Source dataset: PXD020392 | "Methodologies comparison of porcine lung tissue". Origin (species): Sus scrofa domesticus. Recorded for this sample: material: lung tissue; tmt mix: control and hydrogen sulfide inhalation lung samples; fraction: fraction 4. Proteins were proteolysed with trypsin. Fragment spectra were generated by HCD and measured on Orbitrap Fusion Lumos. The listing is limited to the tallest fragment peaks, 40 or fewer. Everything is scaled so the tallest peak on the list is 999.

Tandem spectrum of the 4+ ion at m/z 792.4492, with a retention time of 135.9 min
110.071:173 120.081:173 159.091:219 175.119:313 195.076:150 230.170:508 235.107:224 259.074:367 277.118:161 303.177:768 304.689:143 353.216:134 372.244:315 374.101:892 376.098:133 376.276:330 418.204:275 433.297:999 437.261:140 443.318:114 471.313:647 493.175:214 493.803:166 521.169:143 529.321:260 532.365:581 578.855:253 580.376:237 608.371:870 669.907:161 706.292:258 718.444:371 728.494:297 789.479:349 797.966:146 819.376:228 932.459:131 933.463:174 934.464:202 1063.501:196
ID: [TMT6plex]-AAVHPPALAVLSHTPDGATQTIAWVGK[TMT6plex]
ID confidence: 99%
Chemical formula: C139[13C]8H234N36[15N]2O39 | Calculated monoisotopic mass: 3165.7704 Da | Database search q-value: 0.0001 | Neutral mass: 3165.768 Da | Order not shown by the fragments: A1-A2, P6-A7, L11-T14, P15-I22
Assignments:
| m/z | ion |
|---|---|
| 110.071 | Imm-H |
| 159.091 | Imm-W |
| 230.170 | tag ion |
| 304.689 | b4 2+ |
| 353.216 | b5 2+ |
| 372.244 | b2 |
| 376.276 | y1 |
| 433.297 | y2 |
| 437.261 | b7 2+ |
| 443.318 | a3 |
| 471.313 | b3 |
| 493.803 | b8 2+ |
| 529.321 | b9 2+ |
| 532.365 | y3 |
| 578.855 | b10 2+ |
| 580.376 | a4 |
| 608.371 | b4 |
| 669.907 | b12-H2O 2+ |
| 718.444 | y4 |
| 789.479 | y5 |
| 797.966 | b14 2+ |